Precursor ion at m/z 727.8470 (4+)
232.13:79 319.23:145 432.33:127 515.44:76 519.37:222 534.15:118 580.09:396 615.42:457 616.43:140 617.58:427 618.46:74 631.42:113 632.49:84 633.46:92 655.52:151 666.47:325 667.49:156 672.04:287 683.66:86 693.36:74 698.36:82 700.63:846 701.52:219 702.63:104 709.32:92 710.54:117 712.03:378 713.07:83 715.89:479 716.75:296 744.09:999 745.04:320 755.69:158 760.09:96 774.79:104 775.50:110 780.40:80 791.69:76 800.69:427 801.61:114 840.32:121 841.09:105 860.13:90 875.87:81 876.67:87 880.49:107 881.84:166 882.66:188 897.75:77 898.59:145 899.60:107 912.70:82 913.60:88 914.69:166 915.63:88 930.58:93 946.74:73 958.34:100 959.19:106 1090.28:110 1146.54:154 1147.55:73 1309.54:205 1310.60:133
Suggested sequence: FAIIDAVN(+0.98)GDEYLSGLAEC(+57.02)FHLPEAR
Certainty: highly likely, 85%
PTMs: deamidation on N8 and carbamidomethylation on C19
Formula: C130H194N32O42S
Theoretical neutral mass: 2907.3749 Da
Intensity explained: 48%
Neutral mass: 2907.359 Da
Order not fixed by the main ion series: F1-A2, I4-A6, N8-D10, C19-R26
What each peak is:
- y13++, 744.09
- y12++, 700.63
- y10++, 615.42
- y14++, 800.69
- y9++, 580.09
- b13++, 712.03
- y11++, 672.04
- b12, 1309.54
- y15++, 881.84
- b14++, 755.69
- b11, 1146.54
- b12 M+1, 1310.60
- b16++, 840.32
- y14+++, 534.15
- b6, 631.42
- y19++, 1090.28
- y23+++, 860.13
- b17++, 875.87
- y24+++, 897.75
- y8++, 515.44
- y16++, 946.74
- b11 M+1, 1147.55

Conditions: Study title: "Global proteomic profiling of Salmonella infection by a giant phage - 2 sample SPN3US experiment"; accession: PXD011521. The study profiles the proteome of Salmonella enterica serovar Typhimurium cells infected with the giant phage SPN3US. It compares them with an uninfected culture at 20 minutes post infection. Each sample's gel lane was cut into six slices that were analysed separately. The proteins underwent trypsin digestion. Acquisition instrument: LTQ Orbitrap Velos. Fragment m/z values are accurate only to about 0.5.